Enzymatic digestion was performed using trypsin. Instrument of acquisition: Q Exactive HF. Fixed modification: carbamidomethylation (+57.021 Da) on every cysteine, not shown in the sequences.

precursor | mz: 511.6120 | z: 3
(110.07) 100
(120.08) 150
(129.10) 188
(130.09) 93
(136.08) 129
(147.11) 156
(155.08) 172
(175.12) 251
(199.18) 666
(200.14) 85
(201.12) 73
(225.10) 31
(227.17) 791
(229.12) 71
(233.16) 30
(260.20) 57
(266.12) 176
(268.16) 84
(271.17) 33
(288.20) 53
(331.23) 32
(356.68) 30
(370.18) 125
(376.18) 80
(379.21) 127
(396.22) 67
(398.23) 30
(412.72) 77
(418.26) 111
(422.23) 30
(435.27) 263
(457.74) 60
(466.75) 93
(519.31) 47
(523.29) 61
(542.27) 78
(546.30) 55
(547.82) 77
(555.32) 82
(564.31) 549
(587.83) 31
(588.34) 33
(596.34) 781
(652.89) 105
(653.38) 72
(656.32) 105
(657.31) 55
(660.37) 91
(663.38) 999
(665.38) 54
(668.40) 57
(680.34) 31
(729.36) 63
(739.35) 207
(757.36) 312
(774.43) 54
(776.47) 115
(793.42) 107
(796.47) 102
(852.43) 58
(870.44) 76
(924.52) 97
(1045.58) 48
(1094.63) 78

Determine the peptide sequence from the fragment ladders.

The neutral mass of the precursor (m/z 511.6120, 3+) is 1531.814 Da.

Reading from the C-terminal end, the y series starts at water plus a proton (19.018):
y1 175.12: +156.10 = R
y2 288.20: +113.08 = L/I
y3 435.27: +147.07 = F
y4 564.31: +129.04 = E
y5 663.38: +99.07 = V
y6 776.47: +113.09 = L/I
Last y ion to whole peptide (MH+): 756.35 = residues left unassigned

Start at 1.007 (a proton) and follow the b series from the N-terminus:
b 266.12: +265.11 = a gap, perhaps H + Q
b 379.21: +113.09 = L/I
b 542.27: +163.06 = Y
b 656.32: +114.05 = N
b 757.36: +101.04 = T
b 870.44: +113.08 = L/I

Partial sequence: <265.11>LYNTLVEFLR. Mass does not tell L from I, so L stands for either.

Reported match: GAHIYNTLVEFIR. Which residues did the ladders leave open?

The gap of 265.11 is GAH, calculated 265.117.
Whole peptide: calculated 1531.815 Da, measured 1531.814.

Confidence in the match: 99%
Ions assigned: 110.07 imm. H; 120.08 imm. F; 136.08 imm. Y; 175.12 y1; 201.12 int(VE-28); 229.12 int(VE); 266.12 b3; 271.17 y2-17; 288.20 y2; 370.18 b7-18(2+); 376.18 int(VEF); 379.21 b4; 435.27 y3; 542.27 b5; 546.30 y4-18; 564.31 y4; 656.32 b6; 663.38 y5; 729.36 a7; 739.35 b7-18; 757.36 b7; 776.47 y6; 852.43 b8-18; 870.44 b8
Probably co-isolated: ILIPGLQQLHSALK, 3+, precursor 510.98. Ions: 147.11 y1; 227.17 b2; 260.20 y2; 331.23 y3; 418.26 y4; 555.32 y5; 668.40 y6; 796.47 y7; 924.52 y8; 1094.63 y10